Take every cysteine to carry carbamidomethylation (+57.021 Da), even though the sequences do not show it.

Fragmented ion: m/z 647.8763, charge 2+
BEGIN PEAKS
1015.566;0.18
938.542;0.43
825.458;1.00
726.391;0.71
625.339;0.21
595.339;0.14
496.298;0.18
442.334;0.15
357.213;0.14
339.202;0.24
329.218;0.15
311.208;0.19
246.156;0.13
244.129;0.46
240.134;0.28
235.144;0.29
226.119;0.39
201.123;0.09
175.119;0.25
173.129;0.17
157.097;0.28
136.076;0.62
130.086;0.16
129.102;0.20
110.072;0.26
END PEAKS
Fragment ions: [(175.119, "y1"), (246.156, "y2"), (496.298, "y4"), (625.339, "y5"), (726.391, "y6"), (825.458, "y7"), (938.542, "y8"), (157.097, "b2"), (244.129, "b3"), (357.213, "b4"), (226.119, "b3-H2O"), (339.202, "b4-H2O"), (129.102, "a2"), (329.218, "a4"), (173.129, "internal-SL-CO"), (201.123, "internal-SL"), (110.072, "Imm-H")]
Proposed peptide: VGSLIVTELHAR
Chance of being right: 99%
PTMs: none; Calculated mass: 1293.7405 Da; Mass error: -1.9 ppm; Share of listed intensity explained: 72%; Bond coverage: 9 of 11; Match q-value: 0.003; Order not shown by the fragments: V1-G2, L9-H10

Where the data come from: Biological source: Rattus norvegicus. Proteins were cut into peptides with trypsin.